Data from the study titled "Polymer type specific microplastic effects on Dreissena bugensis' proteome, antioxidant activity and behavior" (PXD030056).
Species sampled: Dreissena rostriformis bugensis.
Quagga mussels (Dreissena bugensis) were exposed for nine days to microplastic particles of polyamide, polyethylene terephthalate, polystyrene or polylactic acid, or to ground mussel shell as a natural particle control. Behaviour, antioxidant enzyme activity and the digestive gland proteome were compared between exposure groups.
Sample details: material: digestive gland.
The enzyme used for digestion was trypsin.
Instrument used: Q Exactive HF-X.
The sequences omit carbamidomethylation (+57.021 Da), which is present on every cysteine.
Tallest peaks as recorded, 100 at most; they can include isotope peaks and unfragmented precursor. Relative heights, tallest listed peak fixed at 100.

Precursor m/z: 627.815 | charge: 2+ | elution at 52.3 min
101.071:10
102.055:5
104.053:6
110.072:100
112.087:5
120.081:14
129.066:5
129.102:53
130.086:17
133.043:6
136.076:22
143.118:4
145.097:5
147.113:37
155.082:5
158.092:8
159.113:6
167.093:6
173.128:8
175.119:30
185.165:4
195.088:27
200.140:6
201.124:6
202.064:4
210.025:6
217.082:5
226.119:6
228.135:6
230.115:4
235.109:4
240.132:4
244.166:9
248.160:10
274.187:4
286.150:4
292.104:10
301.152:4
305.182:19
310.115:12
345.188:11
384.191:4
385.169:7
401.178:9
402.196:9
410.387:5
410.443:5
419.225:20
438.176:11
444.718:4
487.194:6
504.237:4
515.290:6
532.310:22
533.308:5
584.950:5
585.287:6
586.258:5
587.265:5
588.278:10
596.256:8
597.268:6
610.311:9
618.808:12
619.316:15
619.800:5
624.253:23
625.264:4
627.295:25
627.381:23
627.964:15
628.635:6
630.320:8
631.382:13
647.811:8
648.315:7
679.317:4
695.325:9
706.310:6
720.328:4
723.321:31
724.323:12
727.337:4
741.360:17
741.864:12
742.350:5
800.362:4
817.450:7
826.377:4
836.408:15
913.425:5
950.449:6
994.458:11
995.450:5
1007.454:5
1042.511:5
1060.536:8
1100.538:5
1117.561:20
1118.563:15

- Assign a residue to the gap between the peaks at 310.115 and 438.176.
  The gap is 128.061, which matches glutamine (Q), residue mass 128.059.

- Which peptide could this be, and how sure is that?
  HGDQWVLNGTK, probability 99%

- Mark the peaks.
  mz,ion
110.07,imm(H)
129.10,y1-H2O
147.11,y1
723.32,b6
195.09,b2
624.25,b5
532.31,y5
419.23,y4
1117.56,y10
305.18,y3
130.09,y1-NH3
619.32,precursor-H2O 2+ isotope
836.41,b7
1118.56,y10 isotope
631.38,y6
310.12,b3
724.32,b6 isotope
618.81,precursor-H2O 2+
438.18,b4
248.16,y2
292.10,b3-H2O
101.07,imm(Q)
402.20,y4-NH3
695.33,a6
596.26,a5
1060.54,y9
817.45,y7
200.14,LN-CO internal
487.19,GDQW internal
167.09,a2
950.45,b8
228.14,LN internal
1100.54,y10-NH3
533.31,y5 isotope
504.24,b9 2+

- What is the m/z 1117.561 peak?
  For m/z 1117.561, the assignment is y10: the last 10 residues (GDQWVLNGTK), charge 1+.

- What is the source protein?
  Short-chain specific acyl-CoA dehydrogenase, mitochondrial (DPMN_033974, A0A9D4M6N7, Dreissena polymorpha), residues 131 to 141.

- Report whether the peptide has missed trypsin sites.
  None present.